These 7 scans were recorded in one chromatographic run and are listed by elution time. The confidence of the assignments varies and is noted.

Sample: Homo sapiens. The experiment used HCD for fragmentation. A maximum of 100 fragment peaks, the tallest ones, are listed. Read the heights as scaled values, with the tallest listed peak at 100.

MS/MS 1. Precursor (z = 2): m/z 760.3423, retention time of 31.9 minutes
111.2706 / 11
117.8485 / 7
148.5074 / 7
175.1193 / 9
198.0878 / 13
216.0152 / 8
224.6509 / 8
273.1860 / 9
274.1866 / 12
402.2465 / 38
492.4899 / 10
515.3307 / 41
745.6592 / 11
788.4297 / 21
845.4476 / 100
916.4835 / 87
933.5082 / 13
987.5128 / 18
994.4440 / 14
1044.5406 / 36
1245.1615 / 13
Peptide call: [Acetyl]-C[Carbamidomethyl]ASDGAAGGSEIQVR (confident)
PTMs: acetylation on the N-terminus and carbamidomethylation on C1
Formula: C59H98N20O25S
Monoisotopic mass: 1518.6733 Da
Explained peaks: 175.1193 = y1, 274.1866 = y2, 402.2465 = y3, 515.3307 = y4, 788.4297 = y7, 845.4476 = y8, 916.4835 = y9, 987.5128 = y10, 1044.5406 = y11

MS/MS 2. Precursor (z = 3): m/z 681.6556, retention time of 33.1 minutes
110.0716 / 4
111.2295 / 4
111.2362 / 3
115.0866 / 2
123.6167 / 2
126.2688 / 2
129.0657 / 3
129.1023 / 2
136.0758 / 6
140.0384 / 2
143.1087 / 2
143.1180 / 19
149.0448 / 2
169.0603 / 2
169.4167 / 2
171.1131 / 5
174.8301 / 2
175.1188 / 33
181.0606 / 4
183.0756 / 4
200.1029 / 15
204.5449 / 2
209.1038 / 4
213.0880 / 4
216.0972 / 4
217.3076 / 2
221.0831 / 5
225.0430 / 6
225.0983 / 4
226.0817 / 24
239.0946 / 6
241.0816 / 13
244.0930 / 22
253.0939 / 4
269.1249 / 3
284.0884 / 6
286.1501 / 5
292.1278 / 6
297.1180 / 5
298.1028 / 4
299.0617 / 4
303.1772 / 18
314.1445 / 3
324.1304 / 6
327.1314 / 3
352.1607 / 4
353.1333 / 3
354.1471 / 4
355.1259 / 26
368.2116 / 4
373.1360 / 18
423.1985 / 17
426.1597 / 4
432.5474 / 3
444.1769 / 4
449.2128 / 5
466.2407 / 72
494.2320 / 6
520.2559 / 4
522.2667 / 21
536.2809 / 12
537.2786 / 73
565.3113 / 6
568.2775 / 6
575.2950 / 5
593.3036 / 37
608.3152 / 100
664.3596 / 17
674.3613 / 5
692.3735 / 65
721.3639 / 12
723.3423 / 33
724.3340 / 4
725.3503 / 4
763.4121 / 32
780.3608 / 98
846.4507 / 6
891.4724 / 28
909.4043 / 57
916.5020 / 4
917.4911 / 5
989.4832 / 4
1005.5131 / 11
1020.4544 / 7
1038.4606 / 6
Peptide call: GLVN[Deamidated]HAVAQNEEGDAAYQR (confident)
PTMs: deamidation on N4
Formula: C85H131N27O32
Monoisotopic mass: 2041.9453 Da
Explained peaks: 110.0716 = Imm-H, 136.0758 = Imm-Y, 143.1180 = a2, 171.1131 = b2, 175.1188 = y1, 200.1029 = int AQ, 209.1038 = int HA, 216.0972 = int NE-CO, 225.0983 = int N[Deamidated]H-CO, 226.0817 = int NE-H2O, 244.0930 = int NE, 253.0939 = int N[Deamidated]H, 286.1501 = y2-NH3, 292.1278 = int YQ, 303.1772 = y2, 314.1445 = int AQN, 324.1304 = int N[Deamidated]HA, 352.1607 = int VN[Deamidated]H, 355.1259 = int NEE-H2O, 373.1360 = int NEE, 423.1985 = int VN[Deamidated]HA, 449.2128 = y3-NH3, 466.2407 = y3, 520.2559 = y4-NH3, 522.2667 = b5, 537.2786 = y4, 565.3113 = a6, 575.2950 = b6-H2O, 593.3036 = b6, 608.3152 = y5, 674.3613 = b7-H2O, 692.3735 = b7, 723.3423 = y6, 763.4121 = b8, 780.3608 = y7, 891.4724 = b9, 909.4043 = y8, 1005.5131 = b10

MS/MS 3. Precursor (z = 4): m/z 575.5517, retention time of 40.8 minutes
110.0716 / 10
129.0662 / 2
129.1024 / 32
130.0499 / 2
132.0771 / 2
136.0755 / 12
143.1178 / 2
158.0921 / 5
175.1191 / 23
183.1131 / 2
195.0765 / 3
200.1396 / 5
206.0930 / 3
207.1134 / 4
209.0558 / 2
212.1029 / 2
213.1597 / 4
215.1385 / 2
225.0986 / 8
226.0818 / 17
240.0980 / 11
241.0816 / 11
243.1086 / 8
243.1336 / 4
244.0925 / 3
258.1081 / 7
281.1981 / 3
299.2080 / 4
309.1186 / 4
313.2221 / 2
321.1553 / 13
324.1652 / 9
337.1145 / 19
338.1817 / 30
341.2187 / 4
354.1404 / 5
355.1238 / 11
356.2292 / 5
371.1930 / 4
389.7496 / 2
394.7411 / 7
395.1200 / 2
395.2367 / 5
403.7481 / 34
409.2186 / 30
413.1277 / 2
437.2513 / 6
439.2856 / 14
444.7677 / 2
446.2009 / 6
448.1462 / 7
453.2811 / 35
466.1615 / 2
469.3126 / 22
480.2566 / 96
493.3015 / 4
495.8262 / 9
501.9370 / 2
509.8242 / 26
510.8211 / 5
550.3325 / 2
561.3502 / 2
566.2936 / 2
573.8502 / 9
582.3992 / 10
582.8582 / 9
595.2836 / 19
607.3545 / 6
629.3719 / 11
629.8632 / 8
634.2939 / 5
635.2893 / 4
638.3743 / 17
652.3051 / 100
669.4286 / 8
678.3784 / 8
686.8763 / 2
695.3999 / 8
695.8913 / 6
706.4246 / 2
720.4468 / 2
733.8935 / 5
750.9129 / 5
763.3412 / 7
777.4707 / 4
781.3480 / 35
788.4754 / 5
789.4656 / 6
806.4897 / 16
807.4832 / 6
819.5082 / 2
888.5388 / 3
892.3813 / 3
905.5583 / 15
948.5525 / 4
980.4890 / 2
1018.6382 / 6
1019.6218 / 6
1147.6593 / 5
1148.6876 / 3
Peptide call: KAVGLISHVLEQNQEGDAAYR selected as M+1 (fairly confident)
PTMs: none
Formula: C99H160N30O33
Monoisotopic mass: 2297.1764 Da
Explained peaks: 110.0716 = Imm-H, 136.0755 = Imm-Y, 158.0921 = y1-NH3, 175.1191 = y1, 183.1131 = b2-NH3, 200.1396 = b2, 213.1597 = int VL, 215.1385 = int LE-CO, 225.0986 = int SH, 240.0980 = int EQ-H2O, 243.1086 = int QN, 243.1336 = int LE, 244.0925 = int GDA, 258.1081 = int EQ, 281.1981 = b3-H2O, 299.2080 = b3, 321.1553 = y2-NH3, 324.1652 = int SHV, 338.1817 = y2, 341.2187 = int AVGL, 356.2292 = b4, 371.1930 = int LEQ, 394.7411 = b8-H2O++, 395.2367 = b8-NH3++, 403.7481 = b8++, 409.2186 = y3, 437.2513 = int ISHV, 444.7677 = b9-NH3++, 446.2009 = y8-H2O++, 453.2811 = b9++, 469.3126 = b5, 480.2566 = y4, 509.8242 = b10++, 582.3992 = b6, 595.2836 = y5, 629.3719 = b12-H2O++, 629.8632 = b12-NH3++, 634.2939 = y6-H2O, 638.3743 = b12++, 652.3051 = y6, 669.4286 = b7, 686.8763 = b13-NH3++, 695.3999 = b13++, 750.9129 = b14-NH3++, 763.3412 = y7-H2O, 781.3480 = y7, 788.4754 = b8-H2O, 789.4656 = b8-NH3, 806.4897 = b8, 888.5388 = b9-NH3, 892.3813 = y8-NH3, 905.5583 = b9, 1018.6382 = b10

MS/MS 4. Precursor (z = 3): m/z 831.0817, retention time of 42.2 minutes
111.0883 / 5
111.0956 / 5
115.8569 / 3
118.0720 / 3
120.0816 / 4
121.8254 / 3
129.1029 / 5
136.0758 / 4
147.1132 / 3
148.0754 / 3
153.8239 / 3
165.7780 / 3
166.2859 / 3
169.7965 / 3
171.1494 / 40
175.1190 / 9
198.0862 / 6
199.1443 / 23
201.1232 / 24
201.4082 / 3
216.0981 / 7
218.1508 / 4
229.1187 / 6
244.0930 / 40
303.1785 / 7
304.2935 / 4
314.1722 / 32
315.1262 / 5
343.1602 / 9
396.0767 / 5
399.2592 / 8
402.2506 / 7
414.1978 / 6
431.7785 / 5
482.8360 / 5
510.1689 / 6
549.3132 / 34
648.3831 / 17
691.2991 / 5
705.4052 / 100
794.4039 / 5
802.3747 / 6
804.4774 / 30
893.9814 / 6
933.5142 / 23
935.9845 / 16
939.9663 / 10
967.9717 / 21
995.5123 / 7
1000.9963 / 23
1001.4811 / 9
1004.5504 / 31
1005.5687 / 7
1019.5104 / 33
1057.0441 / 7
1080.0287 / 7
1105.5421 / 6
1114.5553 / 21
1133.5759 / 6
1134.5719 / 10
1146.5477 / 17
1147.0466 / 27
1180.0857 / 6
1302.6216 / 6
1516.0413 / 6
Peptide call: [Acetyl]-AGADLKEREQMSEAEVGVFVQR (fairly confident)
PTMs: acetylation on the N-terminus
Formula: C105H171N31O37S
Monoisotopic mass: 2490.2173 Da
Explained peaks: 120.0816 = Imm-F, 175.1190 = y1, 244.0930 = int GAD, 303.1785 = y2, 402.2506 = y3, 549.3132 = y4, 648.3831 = y5, 705.4052 = y6, 804.4774 = y7, 933.5142 = y8, 1004.5504 = y9

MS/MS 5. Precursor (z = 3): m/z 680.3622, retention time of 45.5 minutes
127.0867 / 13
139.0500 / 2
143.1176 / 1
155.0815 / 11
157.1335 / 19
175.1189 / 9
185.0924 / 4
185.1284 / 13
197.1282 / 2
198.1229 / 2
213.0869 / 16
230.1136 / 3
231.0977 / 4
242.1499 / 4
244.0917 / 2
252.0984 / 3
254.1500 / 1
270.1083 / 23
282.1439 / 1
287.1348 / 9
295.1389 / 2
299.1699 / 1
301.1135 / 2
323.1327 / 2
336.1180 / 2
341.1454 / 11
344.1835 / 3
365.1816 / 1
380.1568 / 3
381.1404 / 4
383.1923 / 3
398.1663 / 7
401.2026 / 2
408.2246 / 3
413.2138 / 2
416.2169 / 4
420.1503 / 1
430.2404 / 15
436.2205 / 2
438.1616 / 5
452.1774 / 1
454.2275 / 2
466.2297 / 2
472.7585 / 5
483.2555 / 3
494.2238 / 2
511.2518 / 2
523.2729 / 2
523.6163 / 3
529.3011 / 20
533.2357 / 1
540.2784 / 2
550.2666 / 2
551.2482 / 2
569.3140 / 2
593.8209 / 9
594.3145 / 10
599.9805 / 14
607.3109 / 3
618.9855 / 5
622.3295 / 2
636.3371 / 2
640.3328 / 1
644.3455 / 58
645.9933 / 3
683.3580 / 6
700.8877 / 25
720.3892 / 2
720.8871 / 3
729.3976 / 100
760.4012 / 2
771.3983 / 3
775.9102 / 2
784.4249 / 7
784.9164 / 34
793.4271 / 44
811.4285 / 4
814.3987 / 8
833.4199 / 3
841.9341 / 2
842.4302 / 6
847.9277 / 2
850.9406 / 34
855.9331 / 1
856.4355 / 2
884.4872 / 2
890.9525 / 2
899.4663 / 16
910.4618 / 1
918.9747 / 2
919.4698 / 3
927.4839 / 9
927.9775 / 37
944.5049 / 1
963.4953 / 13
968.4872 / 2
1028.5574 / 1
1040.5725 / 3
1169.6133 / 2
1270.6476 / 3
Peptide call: LAGPDQGITEILMNRPSAR (confident)
PTMs: none
Formula: C86H147N27O28S
Monoisotopic mass: 2038.0630 Da
Explained peaks: 127.0867 = int GP-CO, 155.0815 = int GP, 157.1335 = a2, 175.1189 = y1, 185.0924 = int PS, 185.1284 = b2, 213.0869 = int PD, 231.0977 = int TE, 242.1499 = b3, 244.0917 = int DQ, 270.1083 = int GPD, 299.1699 = int QGI, 301.1135 = int DQG, 341.1454 = int PDQ, 344.1835 = int ITE, 398.1663 = int GPDQ, 401.2026 = int GITE, 413.2138 = y4-NH3, 416.2169 = y7++, 430.2404 = y4, 436.2205 = b5-H2O, 454.2275 = b5, 472.7585 = y8++, 511.2518 = int PDQGI, 529.3011 = y9++, 569.3140 = y5-NH3, 593.8209 = y10++, 599.9805 = y16+++, 618.9855 = y17+++, 644.3455 = y11++, 683.3580 = y6-NH3, 700.8877 = y12++, 720.3892 = y13-H2O++, 720.8871 = y13-NH3++, 729.3976 = y13++, 784.4249 = y14-H2O++, 784.9164 = y14-NH3++, 793.4271 = y14++, 814.3987 = y7-NH3, 841.9341 = y15-H2O++, 842.4302 = y15-NH3++, 850.9406 = y15++, 890.9525 = y16-NH3++, 899.4663 = y16++, 918.9747 = y17-H2O++, 919.4698 = y17-NH3++, 927.4839 = y8-NH3, 927.9775 = y17++, 944.5049 = y8, 963.4953 = y18++, 1040.5725 = y9-NH3, 1169.6133 = y10-NH3, 1270.6476 = y11-NH3

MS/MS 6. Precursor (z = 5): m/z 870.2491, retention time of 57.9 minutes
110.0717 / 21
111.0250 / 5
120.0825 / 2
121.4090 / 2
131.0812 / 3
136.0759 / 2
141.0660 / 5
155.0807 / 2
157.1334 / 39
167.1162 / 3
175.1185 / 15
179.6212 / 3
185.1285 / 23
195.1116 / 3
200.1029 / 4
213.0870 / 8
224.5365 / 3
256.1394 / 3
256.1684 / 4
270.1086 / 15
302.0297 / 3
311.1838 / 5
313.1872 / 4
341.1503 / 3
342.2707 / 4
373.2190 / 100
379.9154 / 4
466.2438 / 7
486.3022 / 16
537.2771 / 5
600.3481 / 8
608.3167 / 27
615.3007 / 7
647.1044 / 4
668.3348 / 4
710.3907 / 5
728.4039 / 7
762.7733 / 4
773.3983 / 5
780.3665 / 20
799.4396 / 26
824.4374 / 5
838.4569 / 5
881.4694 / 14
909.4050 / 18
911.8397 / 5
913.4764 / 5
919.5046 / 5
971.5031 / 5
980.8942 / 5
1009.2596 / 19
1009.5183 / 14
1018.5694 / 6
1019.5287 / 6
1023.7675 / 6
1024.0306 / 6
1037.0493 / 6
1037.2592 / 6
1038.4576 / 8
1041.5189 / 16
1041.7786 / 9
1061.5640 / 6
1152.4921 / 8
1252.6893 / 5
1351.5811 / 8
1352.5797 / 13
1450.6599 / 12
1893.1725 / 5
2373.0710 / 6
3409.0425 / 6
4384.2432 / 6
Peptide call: [Acetyl]-ALAKELIFTGRRLSGTEAHVLGLVNHAVAQNEEGDAAYQR (leaning); ALAK[Acetyl]ELIFTGRRLSGTEAHVLGLVNHAVAQNEEGDAAYQR (doubtful)
Localization is not certain.
Explained peaks, taking the likeliest candidate: 110.0717 = Imm-H, 120.0825 = Imm-F, 136.0759 = Imm-Y, 175.1185 = y1, 466.2438 = y3, 537.2771 = y4, 608.3167 = y5, 780.3665 = y7, 909.4050 = y8, 1038.4576 = y9, 1152.4921 = y10, 1351.5811 = y12, 1450.6599 = y13

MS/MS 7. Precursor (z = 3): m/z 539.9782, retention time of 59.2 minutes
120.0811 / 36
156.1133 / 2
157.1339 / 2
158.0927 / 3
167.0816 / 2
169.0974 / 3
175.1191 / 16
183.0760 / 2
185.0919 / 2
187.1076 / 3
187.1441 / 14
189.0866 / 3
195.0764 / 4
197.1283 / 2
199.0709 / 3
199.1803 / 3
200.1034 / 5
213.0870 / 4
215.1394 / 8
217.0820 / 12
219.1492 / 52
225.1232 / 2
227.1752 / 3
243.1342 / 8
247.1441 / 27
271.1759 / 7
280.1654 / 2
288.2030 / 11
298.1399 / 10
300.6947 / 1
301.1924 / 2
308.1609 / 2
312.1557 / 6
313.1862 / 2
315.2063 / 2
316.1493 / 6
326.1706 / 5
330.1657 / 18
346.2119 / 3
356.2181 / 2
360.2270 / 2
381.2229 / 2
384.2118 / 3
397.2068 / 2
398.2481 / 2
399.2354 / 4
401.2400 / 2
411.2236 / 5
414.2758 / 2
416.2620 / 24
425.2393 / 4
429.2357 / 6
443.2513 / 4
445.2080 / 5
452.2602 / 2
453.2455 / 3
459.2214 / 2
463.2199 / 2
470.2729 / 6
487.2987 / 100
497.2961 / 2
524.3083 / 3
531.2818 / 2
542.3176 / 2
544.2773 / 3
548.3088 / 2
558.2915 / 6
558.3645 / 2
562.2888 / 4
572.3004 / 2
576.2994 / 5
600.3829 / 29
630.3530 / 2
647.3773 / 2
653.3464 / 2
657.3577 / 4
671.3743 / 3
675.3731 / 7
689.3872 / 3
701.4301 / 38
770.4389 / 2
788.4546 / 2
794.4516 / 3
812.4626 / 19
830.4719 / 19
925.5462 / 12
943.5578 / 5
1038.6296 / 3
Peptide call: VFVSELLETLAQLR (confident)
PTMs: none
Formula: C74H124N18O22
Monoisotopic mass: 1616.9138 Da
Explained peaks: 120.0811 = Imm-F, 158.0927 = y1-NH3, 169.0974 = int VS-H2O, 175.1191 = y1, 187.1076 = int VS, 187.1441 = int TL-CO, 189.0866 = int SE-CO, 197.1283 = int TL-H2O, 199.0709 = int SE-H2O, 199.1803 = int LL-CO, 200.1034 = int AQ, 215.1394 = int TL, 217.0820 = int SE, 219.1492 = a2, 225.1232 = int EL-H2O, 227.1752 = int LL, 243.1342 = int EL, 247.1441 = b2, 271.1759 = y2-NH3, 288.2030 = y2, 298.1399 = int VSE-H2O, 300.6947 = y5++, 312.1557 = int SEL-H2O, 313.1862 = int LAQ, 316.1493 = int VSE, 330.1657 = int SEL, 346.2119 = b3, 356.2181 = int ELL, 398.2481 = y3-H2O, 399.2354 = y3-NH3, 416.2620 = y3, 429.2357 = int VSEL, 443.2513 = int SELL, 463.2199 = int FVSE, 470.2729 = y4-NH3, 487.2987 = y4, 544.2773 = b5-H2O, 562.2888 = b5, 600.3829 = y5, 647.3773 = a6, 657.3577 = b6-H2O, 675.3731 = b6, 701.4301 = y6, 770.4389 = b7-H2O, 788.4546 = b7, 812.4626 = y7-H2O, 830.4719 = y7, 925.5462 = y8-H2O, 943.5578 = y8, 1038.6296 = y9-H2O